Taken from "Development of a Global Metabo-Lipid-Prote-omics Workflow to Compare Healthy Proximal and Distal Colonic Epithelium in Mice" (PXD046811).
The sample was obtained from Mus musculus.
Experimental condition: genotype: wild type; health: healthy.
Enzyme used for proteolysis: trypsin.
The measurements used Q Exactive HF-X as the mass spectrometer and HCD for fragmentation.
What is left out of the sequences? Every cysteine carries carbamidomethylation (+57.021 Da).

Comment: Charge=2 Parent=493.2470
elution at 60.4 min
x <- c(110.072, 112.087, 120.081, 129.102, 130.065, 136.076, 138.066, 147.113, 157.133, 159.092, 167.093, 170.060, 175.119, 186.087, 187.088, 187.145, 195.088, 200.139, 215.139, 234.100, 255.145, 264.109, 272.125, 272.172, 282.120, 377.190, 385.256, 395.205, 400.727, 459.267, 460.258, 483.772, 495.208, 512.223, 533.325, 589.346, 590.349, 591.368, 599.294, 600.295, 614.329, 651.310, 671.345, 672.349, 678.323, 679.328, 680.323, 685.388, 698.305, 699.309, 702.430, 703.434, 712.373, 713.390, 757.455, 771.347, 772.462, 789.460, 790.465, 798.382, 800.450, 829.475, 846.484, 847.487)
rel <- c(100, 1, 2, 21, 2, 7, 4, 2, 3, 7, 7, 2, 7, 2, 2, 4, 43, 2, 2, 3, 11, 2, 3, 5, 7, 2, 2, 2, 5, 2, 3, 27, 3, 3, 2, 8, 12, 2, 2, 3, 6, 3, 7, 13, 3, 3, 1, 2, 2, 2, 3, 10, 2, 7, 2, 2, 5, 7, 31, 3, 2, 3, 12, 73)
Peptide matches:
- LTYLGCMK (very likely)
Calculated monoisotopic mass: 984.4773 Da
Backbone bonds with an ion: 3 of 7
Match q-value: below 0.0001
Taxon: Mus musculus
Stretches of unproven order: L1-T2, Y3-L4, G5-M7
What each peak is: y1-18 = 129.102; imm. Y = 136.076; y1 = 147.113; a2 = 187.145; b2 = 215.139; y4 = 495.208; y6 = 771.347